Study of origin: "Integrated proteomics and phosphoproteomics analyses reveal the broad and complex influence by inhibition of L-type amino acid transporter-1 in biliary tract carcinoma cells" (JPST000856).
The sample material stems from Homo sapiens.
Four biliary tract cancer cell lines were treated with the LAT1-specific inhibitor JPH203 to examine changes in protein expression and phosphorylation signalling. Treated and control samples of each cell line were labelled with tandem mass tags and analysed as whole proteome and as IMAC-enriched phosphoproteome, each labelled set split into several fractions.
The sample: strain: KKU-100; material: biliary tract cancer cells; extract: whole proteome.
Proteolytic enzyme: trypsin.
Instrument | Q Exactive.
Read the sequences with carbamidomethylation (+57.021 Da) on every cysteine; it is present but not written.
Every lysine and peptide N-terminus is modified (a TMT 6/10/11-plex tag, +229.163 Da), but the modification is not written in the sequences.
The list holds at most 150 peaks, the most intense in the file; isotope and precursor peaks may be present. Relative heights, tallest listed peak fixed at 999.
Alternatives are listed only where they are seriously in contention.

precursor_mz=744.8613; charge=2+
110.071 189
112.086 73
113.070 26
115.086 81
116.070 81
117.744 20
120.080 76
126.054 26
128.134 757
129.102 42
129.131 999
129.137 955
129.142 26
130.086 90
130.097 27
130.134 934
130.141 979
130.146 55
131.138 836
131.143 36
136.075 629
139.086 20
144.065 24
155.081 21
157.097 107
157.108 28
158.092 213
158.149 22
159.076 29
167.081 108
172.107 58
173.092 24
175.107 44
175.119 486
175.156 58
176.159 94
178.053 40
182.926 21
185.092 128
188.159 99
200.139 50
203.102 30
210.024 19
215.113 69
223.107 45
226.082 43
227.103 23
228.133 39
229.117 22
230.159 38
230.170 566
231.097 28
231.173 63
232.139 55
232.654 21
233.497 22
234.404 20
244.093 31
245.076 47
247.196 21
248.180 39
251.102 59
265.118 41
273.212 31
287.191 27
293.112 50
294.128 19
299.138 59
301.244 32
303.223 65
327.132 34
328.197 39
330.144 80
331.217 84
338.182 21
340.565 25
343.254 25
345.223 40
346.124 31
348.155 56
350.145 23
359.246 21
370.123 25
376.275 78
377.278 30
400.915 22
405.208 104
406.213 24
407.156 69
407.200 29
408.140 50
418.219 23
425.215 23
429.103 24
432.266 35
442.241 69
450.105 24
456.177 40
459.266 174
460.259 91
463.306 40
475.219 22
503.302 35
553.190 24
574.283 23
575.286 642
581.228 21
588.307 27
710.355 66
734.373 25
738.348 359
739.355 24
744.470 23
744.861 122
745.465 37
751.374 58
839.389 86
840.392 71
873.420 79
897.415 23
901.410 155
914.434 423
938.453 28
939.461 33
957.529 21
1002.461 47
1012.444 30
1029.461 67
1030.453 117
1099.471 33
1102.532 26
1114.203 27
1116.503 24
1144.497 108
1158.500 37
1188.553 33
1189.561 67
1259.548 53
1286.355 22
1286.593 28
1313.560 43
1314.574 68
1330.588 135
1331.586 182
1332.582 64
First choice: TEDYYENLGR (confident, 99%)
Modifications: only the fixed ones
Mass error: -1.0 ppm
Matched intensity: 73%
Backbone bonds with an ion: 9 of 9
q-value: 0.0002
Source protein: Nesprin-2 (SYNE2, Q8WXH0)
Protein's organism: Homo sapiens
Residues whose order the peaks leave open: none
Peak labels: 175.12 (y1); 232.14 (y2); 345.22 (y3); 459.27 (y4); 588.31 (y5); 751.37 (y6); 914.43 (y7); 1029.46 (y8); 1158.50 (y9); 331.22 (b1); 460.26 (b2); 575.29 (b3); 738.35 (b4); 901.41 (b5); 1030.45 (b6); 1144.50 (b7); 157.11 (y1-H2O); 158.09 (y1-NH3); 215.11 (y2-NH3); 328.20 (y3-NH3); 897.42 (y7-NH3); 1012.44 (b6-H2O); 303.22 (a1); 432.27 (a2); 710.36 (a4); 873.42 (a5); 1002.46 (a6); 1116.50 (a7); 744.86 (p^2); 200.14 (internal NL-CO); 226.08 (internal EN-H2O); 228.13 (internal NL); 244.09 (internal EN); 245.08 (internal ED); 265.12 (internal YE-CO); 293.11 (internal YE); 299.14 (internal YY-CO); 327.13 (internal YY); 407.16 (internal YEN); 408.14 (internal EDY); 456.18 (internal YYE); 112.09 (R-NH3 immonium); 136.08 (Y immonium); 230.17 (cleaved tag); 128.13 (reporter ion); 129.13 (reporter ion); 129.14 (reporter ion); 129.14 (reporter ion); 130.13 (reporter ion); 130.14 (reporter ion); 130.15 (reporter ion); 131.14 (reporter ion); 131.14 (reporter ion); 231.17 (cleaved tag 13C); 739.36 (b4 13C)